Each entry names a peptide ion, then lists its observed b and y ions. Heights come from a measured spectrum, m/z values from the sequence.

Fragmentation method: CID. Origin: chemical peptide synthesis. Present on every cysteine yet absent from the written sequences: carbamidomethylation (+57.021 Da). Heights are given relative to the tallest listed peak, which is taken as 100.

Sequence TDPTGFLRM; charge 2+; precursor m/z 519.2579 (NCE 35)
217.0819 ... 5 b2
306.1594 ... 2 y2
411.2206 ... 100 y7++
415.1823 ... 1 b4
419.2435 ... 3 y3
444.7323 ... 11 b8++
468.7340 ... 2 y8++
566.3119 ... 1 y4
619.2722 ... 1 b6
623.3334 ... 3 y5
724.3810 ... 1 y6
732.3563 ... 1 b7
821.4338 ... 13 y7
888.4574 ... 3 b8

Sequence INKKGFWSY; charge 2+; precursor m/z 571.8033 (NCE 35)
182.0812 ... 10 y1
228.1343 ... 10 b2
269.1132 ... 19 y2
344.7107 ... 2 b6++
356.2292 ... 3 b3
437.7503 ... 12 b7++
455.1925 ... 8 y3
458.2398 ... 21 y7++
481.2664 ... 46 b8++
484.3242 ... 6 b4
515.2612 ... 100 y8++
541.3456 ... 6 b5
602.2609 ... 1 y4
659.2824 ... 2 y5
688.4141 ... 11 b6
787.3774 ... 25 y6
874.4934 ... 24 b7
915.4723 ... 31 y7
961.5254 ... 10 b8
1029.5153 ... 7 y8

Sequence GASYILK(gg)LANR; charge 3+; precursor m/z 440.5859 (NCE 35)
129.0659 ... 4 b2
175.1190 ... 2 y1
180.6031 ... 1 y3++
216.0979 ... 2 b3
237.1452 ... 4 y4++
289.1619 ... 21 y2
358.2141 ... 72 y5++
360.1990 ... 64 y3
379.1612 ... 3 b4
414.7561 ... 63 y6++
424.2372 ... 31 b7++
471.2982 ... 41 y7++
473.2831 ... 52 y4
480.7793 ... 18 b8++
492.2453 ... 10 b5
516.2979 ... 8 b9++
552.8298 ... 22 y8++
573.3193 ... 4 b10++
596.3458 ... 100 y9++
605.3293 ... 15 b6
715.4210 ... 1 y5
847.4672 ... 4 b7

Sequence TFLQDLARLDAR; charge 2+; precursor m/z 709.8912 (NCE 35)
246.1561 ... 39 y2
249.1234 ... 1 b2
407.7483 ... 7 y7++
474.2671 ... 1 y4
605.2930 ... 2 b5
630.3682 ... 1 y5
701.4053 ... 7 y6
814.4894 ... 4 y7
945.5153 ... 2 b8
1058.5994 ... 1 b9
1173.6262 ... 100 b10
1244.6633 ... 2 b11

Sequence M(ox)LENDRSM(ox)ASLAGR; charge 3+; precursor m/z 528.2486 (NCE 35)
261.1267 ... 7 b2
303.1775 ... 6 y3
416.2616 ... 6 y4
482.7533 ... 5 y9++
503.2936 ... 7 y5
504.2122 ... 2 b4
540.2667 ... 4 y10++
540.7261 ... 9 b9++
574.3307 ... 7 y6
584.2421 ... 3 b10++
597.2882 ... 42 y11++
619.2392 ... 1 b5
661.8095 ... 100 y12++
718.3516 ... 8 y13++

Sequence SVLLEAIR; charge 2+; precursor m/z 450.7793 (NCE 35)
175.1190 ... 5 y1
187.1077 ... 35 b2
288.2030 ... 8 y2
300.1918 ... 25 b3
301.1870 ... 4 y5++
357.7291 ... 37 y6++
359.2401 ... 13 y3
413.2758 ... 19 b4
488.2827 ... 41 y4
542.3184 ... 6 b5
601.3668 ... 43 y5
613.3555 ... 6 b6
714.4509 ... 100 y6
726.4396 ... 4 b7

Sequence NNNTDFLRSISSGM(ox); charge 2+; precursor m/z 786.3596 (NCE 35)
223.0747 ... 2 y2
229.0931 ... 2 b2
310.1067 ... 13 y3
343.1360 ... 5 b3
397.1388 ... 36 y4
444.1837 ... 4 b4
507.2579 ... 1 y9++
510.2228 ... 6 y5
531.7518 ... 1 b9++
559.2107 ... 8 b5
564.7713 ... 2 y10++
588.2938 ... 2 b10++
597.2549 ... 18 y6
615.2952 ... 2 y11++
631.8098 ... 3 b11++
672.3167 ... 11 y12++
675.3259 ... 2 b12++
703.8366 ... 8 b13++
706.2791 ... 6 b6
729.3381 ... 6 y13++
753.3560 ... 52 y7
819.3632 ... 8 b7
866.4400 ... 18 y8
975.4643 ... 26 b8
1013.5084 ... 23 y9
1062.4963 ... 10 b9
1128.5354 ... 15 y10
1175.5803 ... 100 b10
1229.5830 ... 12 y11
1262.6124 ... 31 b11
1343.6260 ... 5 y12
1349.6444 ... 18 b12
1406.6659 ... 11 b13

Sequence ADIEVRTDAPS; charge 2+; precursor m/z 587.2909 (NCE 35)
203.1026 ... 29 y2
274.1397 ... 6 y3
300.1554 ... 4 b3
342.6874 ... 1 b6++
389.1667 ... 2 y4
429.1980 ... 7 b4
486.2433 ... 5 b9++
490.2144 ... 4 y5
494.2589 ... 9 y9++
528.2664 ... 12 b5
534.7697 ... 21 b10++
551.7724 ... 2 y10++
646.3155 ... 18 y6
684.3675 ... 6 b6
745.3839 ... 19 y7
785.4152 ... 5 b7
874.4265 ... 14 y8
900.4421 ... 15 b8
971.4792 ... 100 b9
987.5106 ... 2 y9

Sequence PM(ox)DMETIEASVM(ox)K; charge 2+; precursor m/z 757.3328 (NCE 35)
245.0954 ... 26 b2
294.1482 ... 24 y2
340.6678 ... 1 y6++
360.1224 ... 50 b3
393.2166 ... 16 y3
397.2098 ... 3 y7++
480.2487 ... 58 y4
491.1629 ... 24 b4
551.2858 ... 75 y5
577.7752 ... 3 y10++
620.2054 ... 72 b5
635.2887 ... 10 y11++
680.3284 ... 99 y6
708.8064 ... 58 y12++
721.2531 ... 22 b6
793.4124 ... 48 y7
834.3372 ... 19 b7
894.4601 ... 94 y8
963.3798 ... 25 b8
1023.5027 ... 52 y9
1034.4169 ... 19 b9
1121.4490 ... 4 b10
1154.5432 ... 32 y10
1220.5173 ... 2 b11
1269.5701 ... 100 y11
1367.5527 ... 6 b12
1416.6055 ... 4 y12

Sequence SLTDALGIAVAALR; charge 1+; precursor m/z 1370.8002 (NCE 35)
713.4669 ... 1 y7
770.4883 ... 2 y8
842.4618 ... 2 b9
883.5724 ... 2 y9
941.5302 ... 1 b10
954.6095 ... 100 y10
1069.6365 ... 3 y11
1083.6045 ... 1 b12
1170.6841 ... 2 y12

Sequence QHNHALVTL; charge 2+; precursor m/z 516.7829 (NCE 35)
233.1496 ... 76 y2
294.6355 ... 4 b5++
327.2027 ... 1 y6++
332.2180 ... 13 y3
351.1775 ... 3 b6++
384.2242 ... 1 y7++
400.7117 ... 28 b7++
445.3021 ... 5 y4
451.2356 ... 100 b8++
452.7536 ... 6 y8++
588.2637 ... 4 b5
701.3478 ... 18 b6
767.4410 ... 6 y7
800.4162 ... 54 b7
901.4639 ... 3 b8

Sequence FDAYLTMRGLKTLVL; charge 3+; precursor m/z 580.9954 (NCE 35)
263.1026 ... 11 b2
334.1397 ... 4 b3
445.3021 ... 1 y4
450.3055 ... 3 y8++
497.2031 ... 3 b4
499.7419 ... 2 b8++
515.8257 ... 15 y9++
528.2526 ... 3 b9++
566.3495 ... 18 y10++
610.2871 ... 1 b5
622.8916 ... 18 y11++
704.4232 ... 27 y12++
739.9418 ... 100 y13++
743.5026 ... 2 y7
755.9080 ... 5 b13++
797.4553 ... 23 y14++
805.4421 ... 31 b14++
899.6036 ... 1 y8
1030.6442 ... 1 y9
1168.5819 ... 5 b10

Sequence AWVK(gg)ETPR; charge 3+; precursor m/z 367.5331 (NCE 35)
136.5895 ... 1 y2++
175.1190 ... 3 y1
187.1133 ... 14 y3++
258.1237 ... 64 b2
272.1717 ... 25 y2
300.1686 ... 41 b4++
357.1921 ... 15 b3
373.2194 ... 21 y3
415.2138 ... 13 b6++
422.2378 ... 100 y6++
463.7402 ... 1 b7++
502.2620 ... 25 y4
515.2775 ... 6 y7++
599.3300 ... 2 b4

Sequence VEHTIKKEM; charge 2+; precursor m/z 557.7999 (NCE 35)
229.1183 ... 5 b2
268.1490 ... 1 y4++
279.1009 ... 2 y2
290.6581 ... 2 b5++
366.1772 ... 9 b3
407.1959 ... 18 y3
418.7531 ... 4 b7++
443.7444 ... 100 y7++
467.2249 ... 9 b4
483.2744 ... 56 b8++
508.2657 ... 19 y8++
535.2908 ... 47 y4
580.3090 ... 9 b5
648.3749 ... 8 y5
708.4039 ... 9 b6
749.4226 ... 19 y6
836.4988 ... 11 b7
886.4815 ... 9 y7
965.5414 ... 3 b8